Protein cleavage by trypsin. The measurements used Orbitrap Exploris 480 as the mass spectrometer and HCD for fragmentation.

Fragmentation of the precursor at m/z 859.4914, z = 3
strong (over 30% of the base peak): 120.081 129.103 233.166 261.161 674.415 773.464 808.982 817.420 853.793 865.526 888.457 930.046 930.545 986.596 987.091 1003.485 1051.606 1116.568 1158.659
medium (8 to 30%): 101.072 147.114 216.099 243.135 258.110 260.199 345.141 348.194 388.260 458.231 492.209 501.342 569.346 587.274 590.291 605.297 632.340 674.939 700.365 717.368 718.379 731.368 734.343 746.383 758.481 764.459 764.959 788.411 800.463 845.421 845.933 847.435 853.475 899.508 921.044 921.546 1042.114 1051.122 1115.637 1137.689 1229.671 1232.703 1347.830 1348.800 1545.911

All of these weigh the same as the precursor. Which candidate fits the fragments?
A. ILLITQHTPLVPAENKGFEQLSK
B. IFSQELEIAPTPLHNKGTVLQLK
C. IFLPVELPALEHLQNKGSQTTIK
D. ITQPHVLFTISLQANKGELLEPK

The answer is B.

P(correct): 99%
Fragment annotation:
immonium Q 101.07
immonium F 120.08
y1-H2O 129.10
y1 147.11
internal-SQ 216.10
a2 233.17
internal-EL 243.14
internal-QE 258.11
y2 260.20
b2 261.16
internal-SQE 345.14
b3 348.19
y3 388.26
internal-FSQE 492.21
y4 501.34
y10^2 569.35
b5 605.30
y12^2 674.42
b6-H2O 700.37
b6 718.38
y7 758.48
y14-H2O^2 764.46
y14-NH3^2 764.96
y14^2 773.46
y15-NH3^2 800.46
y15^2 808.98
b7 847.44
parent-H2O^3 853.48
y16^2 865.53
y17-H2O^2 921.04
y17-NH3^2 921.55
y17^2 930.05
y17^2 M+1 930.55
y18^2 986.60
y18^2 M+1 987.09
y19-H2O^2 1042.11
y19^2 1051.12
y10 1137.69
y21^2 1158.66
y12 1347.83
y14 1545.91
Probable second peptide in the scan: SEKTM[+15.9949]QEKLAGELLDAANNAGGSVK (3+), giving y7 632.34, y8 746.38, y9 817.42, y10 888.46, y11 1003.49, y12 1116.57